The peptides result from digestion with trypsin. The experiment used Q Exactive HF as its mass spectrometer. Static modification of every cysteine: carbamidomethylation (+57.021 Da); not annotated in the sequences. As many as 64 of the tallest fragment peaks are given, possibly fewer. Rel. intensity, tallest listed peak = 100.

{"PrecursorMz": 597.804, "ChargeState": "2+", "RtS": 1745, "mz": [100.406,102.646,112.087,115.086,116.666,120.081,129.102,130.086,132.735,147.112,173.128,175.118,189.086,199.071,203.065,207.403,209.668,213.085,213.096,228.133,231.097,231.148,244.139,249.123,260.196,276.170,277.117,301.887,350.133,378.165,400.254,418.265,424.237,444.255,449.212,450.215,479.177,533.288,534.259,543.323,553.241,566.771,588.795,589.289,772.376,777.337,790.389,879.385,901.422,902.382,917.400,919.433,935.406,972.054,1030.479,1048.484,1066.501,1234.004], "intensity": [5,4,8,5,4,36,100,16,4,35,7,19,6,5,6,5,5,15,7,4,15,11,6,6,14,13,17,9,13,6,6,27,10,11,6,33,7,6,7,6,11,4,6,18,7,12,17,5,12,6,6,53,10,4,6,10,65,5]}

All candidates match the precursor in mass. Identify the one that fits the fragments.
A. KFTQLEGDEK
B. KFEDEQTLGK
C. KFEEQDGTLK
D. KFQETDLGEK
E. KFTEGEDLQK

C fits best.

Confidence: very high
Ion assignments: {"imm. F": 120.081, "y1-H2O": 129.102, "y1-NH3": 130.086, "y1": 147.112, "FE-CO internal": 249.123, "y2": 260.196, "b2": 276.170, "FE internal": 277.117, "y4-H2O": 400.254, "y4": 418.265, "y5": 533.288, "b4": 534.259, "prec-H2O(2+)": 588.795, "prec-NH3(2+)": 589.289, "y7-H2O": 772.376, "b6": 777.337, "y7": 790.389, "y8-H2O": 901.422, "b8-H2O": 917.400, "y8": 919.433, "b8": 935.406, "b9-H2O": 1030.479, "b9": 1048.484, "y9": 1066.501}